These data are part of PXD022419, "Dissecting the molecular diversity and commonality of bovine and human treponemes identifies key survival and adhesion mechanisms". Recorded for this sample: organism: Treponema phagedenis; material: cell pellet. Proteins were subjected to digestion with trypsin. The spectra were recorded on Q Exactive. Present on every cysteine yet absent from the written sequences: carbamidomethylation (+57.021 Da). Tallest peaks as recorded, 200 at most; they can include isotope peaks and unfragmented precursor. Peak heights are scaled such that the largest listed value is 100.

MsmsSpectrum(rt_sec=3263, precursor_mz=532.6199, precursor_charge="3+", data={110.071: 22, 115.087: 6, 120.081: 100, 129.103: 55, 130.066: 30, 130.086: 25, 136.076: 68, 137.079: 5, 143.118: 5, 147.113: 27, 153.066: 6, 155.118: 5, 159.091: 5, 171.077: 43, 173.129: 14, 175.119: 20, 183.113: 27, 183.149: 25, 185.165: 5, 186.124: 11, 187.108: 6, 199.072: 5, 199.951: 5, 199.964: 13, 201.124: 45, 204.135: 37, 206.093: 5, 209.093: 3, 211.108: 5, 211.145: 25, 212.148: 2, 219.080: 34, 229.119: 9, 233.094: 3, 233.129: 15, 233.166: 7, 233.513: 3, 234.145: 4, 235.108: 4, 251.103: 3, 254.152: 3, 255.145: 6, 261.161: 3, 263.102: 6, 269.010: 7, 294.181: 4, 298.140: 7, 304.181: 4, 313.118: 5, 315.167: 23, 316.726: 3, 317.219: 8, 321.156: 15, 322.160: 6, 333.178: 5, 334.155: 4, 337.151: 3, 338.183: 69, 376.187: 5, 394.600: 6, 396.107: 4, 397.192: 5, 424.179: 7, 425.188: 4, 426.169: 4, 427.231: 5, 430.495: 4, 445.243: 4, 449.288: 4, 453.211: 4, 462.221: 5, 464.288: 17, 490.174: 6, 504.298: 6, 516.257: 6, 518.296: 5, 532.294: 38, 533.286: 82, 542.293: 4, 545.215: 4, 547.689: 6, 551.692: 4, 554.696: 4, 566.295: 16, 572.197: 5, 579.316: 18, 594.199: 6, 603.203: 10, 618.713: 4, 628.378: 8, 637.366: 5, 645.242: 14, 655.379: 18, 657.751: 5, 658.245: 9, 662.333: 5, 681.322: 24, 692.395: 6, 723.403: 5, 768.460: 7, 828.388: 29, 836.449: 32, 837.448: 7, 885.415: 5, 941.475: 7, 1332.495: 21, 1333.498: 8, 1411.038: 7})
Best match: KTNTPIIFDIDYR [0.99]
Chemical formula: C73H114N18O22
Monoisotopic mass: 1594.8355 Da
Intensity explained: 28%
Cleavages seen: 9 of 12
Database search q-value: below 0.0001
From protein: 5-dehydro-2-deoxygluconokinase (iolC, A0AAE6ISK2)
Neutral mass: 1594.838 Da
Assigned peaks: 120.081 [immonium F], 136.076 [immonium Y], 137.079 [immonium Y iso1], 175.119 [y1+], 321.156 [y2-NH3+], 322.160 [y2-NH3+ iso1], 338.183 [y2+], 376.187 [internal-IFD], 427.231 [b4-H2O+], 445.243 [b4+], 453.211 [y3+], 542.293 [b5+], 566.295 [y4+], 637.366 [b6-H2O+], 655.379 [b6+], 681.322 [y5+], 768.460 [b7+], 828.388 [y6+], 941.475 [y7+]